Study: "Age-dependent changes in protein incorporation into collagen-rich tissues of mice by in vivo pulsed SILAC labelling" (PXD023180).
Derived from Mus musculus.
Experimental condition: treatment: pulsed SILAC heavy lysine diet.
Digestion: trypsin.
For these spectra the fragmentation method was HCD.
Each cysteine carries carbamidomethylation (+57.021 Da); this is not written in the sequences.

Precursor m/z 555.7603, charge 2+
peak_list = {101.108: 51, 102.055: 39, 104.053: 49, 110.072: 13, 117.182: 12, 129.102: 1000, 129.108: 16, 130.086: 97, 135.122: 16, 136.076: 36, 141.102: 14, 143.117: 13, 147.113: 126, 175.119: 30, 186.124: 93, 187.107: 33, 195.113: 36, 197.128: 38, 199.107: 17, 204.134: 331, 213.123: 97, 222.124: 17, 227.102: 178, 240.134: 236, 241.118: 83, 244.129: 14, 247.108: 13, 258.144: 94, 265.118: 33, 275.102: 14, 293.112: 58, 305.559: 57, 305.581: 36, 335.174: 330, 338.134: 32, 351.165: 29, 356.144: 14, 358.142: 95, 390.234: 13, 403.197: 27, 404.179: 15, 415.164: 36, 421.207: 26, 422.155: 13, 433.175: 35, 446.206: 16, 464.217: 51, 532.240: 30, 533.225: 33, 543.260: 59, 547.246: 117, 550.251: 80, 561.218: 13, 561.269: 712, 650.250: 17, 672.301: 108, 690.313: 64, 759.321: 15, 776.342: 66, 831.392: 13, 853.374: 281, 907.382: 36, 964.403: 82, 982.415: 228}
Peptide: KEYEPEMGK
Confidence: almost certain
Other possibilities: none close
Modifications: none | Chemical formula: C48H75N11O17S | Calculated mass: 1109.5063 Da | Error: -0.2 ppm | Matched intensity: 90% | Bonds covered: 8 of 8 | Observed mass: 1109.506 Da | Cleavage: one end was not made by the enzyme
Explained peaks:
a1	101.108
imm. E	102.055
imm. M	104.053
y1-H2O	129.102
y1-NH3	130.086
imm. Y	136.076
y1	147.113
y2-H2O	186.124
y2-NH3	187.107
internal EP-CO	199.107
y2	204.134
internal EP	227.102
b2-H2O	240.134
b2-NH3	241.118
b2	258.144
internal EY-CO	265.118
internal EY-H2O	275.102
internal EY	293.112
y3	335.174
internal EPE-H2O	338.134
internal EPE	356.144
internal PEM	358.142
b3-H2O	403.197
b3-NH3	404.179
internal PEMG	415.164
b3	421.207
internal EYE	422.155
y4-H2O	446.206
y4	464.217
b4-H2O	532.240
b4-NH3	533.225
y5-H2O	543.260
parent-NH3++	547.246
b4	550.251
y5	561.269
y6-H2O	672.301
y6	690.313
b6-NH3	759.321
b6	776.342
y7	853.374
b7	907.382
b8	964.403
y8	982.415